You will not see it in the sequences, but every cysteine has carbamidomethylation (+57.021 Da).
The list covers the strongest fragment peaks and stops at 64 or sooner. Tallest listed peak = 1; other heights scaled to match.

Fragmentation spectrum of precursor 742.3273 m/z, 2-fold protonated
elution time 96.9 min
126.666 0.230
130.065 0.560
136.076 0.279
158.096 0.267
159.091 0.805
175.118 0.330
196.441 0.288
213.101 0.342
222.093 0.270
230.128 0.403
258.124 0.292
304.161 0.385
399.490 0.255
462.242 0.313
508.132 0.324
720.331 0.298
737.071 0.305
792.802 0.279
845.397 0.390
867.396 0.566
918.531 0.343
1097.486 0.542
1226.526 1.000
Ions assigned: y1 (175.12); y3 (462.24); y5 (720.33); y6 (867.40); y8 (1097.49); y9 (1226.53); b2 (258.12); a2 (230.13); immonium W (159.09)
Peptide matches:
  WAETEFEETWR [very strong]
Mods: none | Formula: C68H90N16O22 | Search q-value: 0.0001 | Species: Sparus aurata | Measured neutral mass: 1482.640 Da | Order not shown by the fragments: W1-A2, T4-E5, T9-W10

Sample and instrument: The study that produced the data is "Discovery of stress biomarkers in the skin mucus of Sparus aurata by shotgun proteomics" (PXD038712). The analysed material came from Sparus aurata. Experimental condition: material: skin mucus; treatment: hypoxia. The digesting enzyme was trypsin. What were the spectra measured on? Q Exactive.